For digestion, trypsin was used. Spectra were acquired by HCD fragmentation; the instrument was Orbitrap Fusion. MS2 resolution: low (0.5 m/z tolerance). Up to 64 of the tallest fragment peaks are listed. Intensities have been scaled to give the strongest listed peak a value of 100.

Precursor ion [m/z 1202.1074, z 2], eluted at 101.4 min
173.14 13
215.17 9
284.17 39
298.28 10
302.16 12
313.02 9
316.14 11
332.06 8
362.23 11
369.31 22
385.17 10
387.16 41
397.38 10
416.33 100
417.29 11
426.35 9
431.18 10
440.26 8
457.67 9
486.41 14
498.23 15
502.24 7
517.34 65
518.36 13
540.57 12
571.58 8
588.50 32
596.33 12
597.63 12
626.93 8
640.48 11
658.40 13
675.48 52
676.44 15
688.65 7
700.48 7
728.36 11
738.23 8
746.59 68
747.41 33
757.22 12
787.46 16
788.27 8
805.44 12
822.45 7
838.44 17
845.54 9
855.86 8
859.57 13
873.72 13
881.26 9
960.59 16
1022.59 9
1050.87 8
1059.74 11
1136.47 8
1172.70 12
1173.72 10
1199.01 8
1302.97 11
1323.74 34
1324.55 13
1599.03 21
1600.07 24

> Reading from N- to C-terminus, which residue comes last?
Arginine (R).

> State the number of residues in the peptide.
It contains 24 residues.

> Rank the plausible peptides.
VDSIAGDFPAEEIVTIASATPSGR
Reliability: 0.99
Alternative assignments: nothing close

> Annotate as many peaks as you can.
mz,ion
416.33,y4
517.34,y5
588.50,y6
675.48,y7
746.59,y8
859.57,y9
960.59,y10
1059.74,y11
1172.70,y12
1599.03,y16
873.72,y17(2+)
215.17,b2
302.16,b3
486.41,b5
658.40,b7
805.44,b8
284.17,b3-18
397.38,b4-18
640.48,b7-18
787.46,b8-18
417.29,y4 isotope
518.36,y5 isotope
676.44,y7 isotope
747.41,y8 isotope
788.27,b8-18 isotope
1173.72,y12 isotope
1600.07,y16 isotope

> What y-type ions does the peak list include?
y4, y5, y6, y7, y8, y9, y10, y11, y12, y16 and y17.

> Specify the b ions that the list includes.
b2, b3, b5, b7 and b8.

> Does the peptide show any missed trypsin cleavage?
None were missed.

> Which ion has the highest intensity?
For m/z 416.33, the assignment is y4: the last 4 residues (PSGR), charge 1+.